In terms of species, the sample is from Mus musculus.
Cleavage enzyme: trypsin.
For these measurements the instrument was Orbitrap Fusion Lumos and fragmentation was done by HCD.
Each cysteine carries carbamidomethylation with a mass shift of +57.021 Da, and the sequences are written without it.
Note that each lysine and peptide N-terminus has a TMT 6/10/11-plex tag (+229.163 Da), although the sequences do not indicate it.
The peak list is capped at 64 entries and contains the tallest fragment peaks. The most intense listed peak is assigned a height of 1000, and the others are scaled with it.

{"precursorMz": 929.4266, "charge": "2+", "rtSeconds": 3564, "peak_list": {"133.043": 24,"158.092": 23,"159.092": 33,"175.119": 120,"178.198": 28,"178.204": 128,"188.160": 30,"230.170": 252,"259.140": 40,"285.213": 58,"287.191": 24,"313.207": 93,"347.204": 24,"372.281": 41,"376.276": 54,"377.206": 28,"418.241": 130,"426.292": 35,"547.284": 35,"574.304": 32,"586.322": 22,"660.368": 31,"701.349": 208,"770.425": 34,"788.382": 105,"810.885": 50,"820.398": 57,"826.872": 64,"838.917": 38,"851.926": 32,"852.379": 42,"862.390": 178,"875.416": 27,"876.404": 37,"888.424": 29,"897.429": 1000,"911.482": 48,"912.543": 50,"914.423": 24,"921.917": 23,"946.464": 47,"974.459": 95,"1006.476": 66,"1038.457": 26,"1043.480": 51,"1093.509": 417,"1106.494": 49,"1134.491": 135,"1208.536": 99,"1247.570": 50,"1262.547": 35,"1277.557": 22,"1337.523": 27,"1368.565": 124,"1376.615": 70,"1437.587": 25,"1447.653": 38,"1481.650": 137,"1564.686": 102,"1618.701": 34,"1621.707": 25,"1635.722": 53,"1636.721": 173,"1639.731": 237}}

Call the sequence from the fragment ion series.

Precursor m/z 929.4266 at 2+ works out to 1856.839 Da neutral mass.

The y ladder begins at 19.018 (water plus a proton) and is read from the C-terminus:
y1 175.119: +156.101 = R
y3 347.204: +172.085 = maybe A + T; order not shown
y4 418.241: +71.037 = A
y5 547.284: +129.043 = E
y6 660.368: +113.084 = L/I
y7 820.398: +160.030 = C(+57.02)
y8 1006.476: +186.078 = W
y9 1093.509: +87.033 = S
y10 1208.536: +115.027 = D
y11 1368.565: +160.029 = C(+57.02)
y12 1481.650: +113.085 = L/I
Going from the last y ion to the whole peptide (MH+): 376.20 = M(+15.99) with the terminal +229.16

The b ions, taken from the N-terminus, build up from a proton (1.007):
b1 377.206: +376.199 = M(+15.99) with the terminal +229.16
b 852.379: +475.173 = an open gap
b 1038.457: +186.078 = W

Together the steps give M[+15.9949]LCDSWCLEA<gap 172.085>R, with each open stretch written as its mass. Any L could be I.

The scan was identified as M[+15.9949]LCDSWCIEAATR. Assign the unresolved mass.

AT weighs 172.085, for the gap of 172.085.
The peptide's calculated mass is 1856.842 Da.

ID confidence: very strong
Labelled peaks:
ion	m/z
precursor-CH4SO^2+	897.429
y9	1093.509
cleaved tag	230.170
b4-CH4SO	701.349
y12	1481.650
b7-CH4SO	1134.491
y4	418.241
y11	1368.565
y1	175.119
b5-CH4SO	788.382
b11-H2O	1564.686
y10	1208.536
b6-CH4SO	974.459
b9-CH4SO	1376.615
y8	1006.476
y7	820.398
b8-CH4SO	1247.570
b5	852.379
y2-NH3	259.140
b10-CH4SO	1447.653
y5	547.284
b2-CH4SO	426.292
immonium W	159.092
y6	660.368
b1	377.206
b6	1038.457
immonium C(cam)	133.043
y3	347.204
y1-NH3	158.092
b3-CH4SO	586.322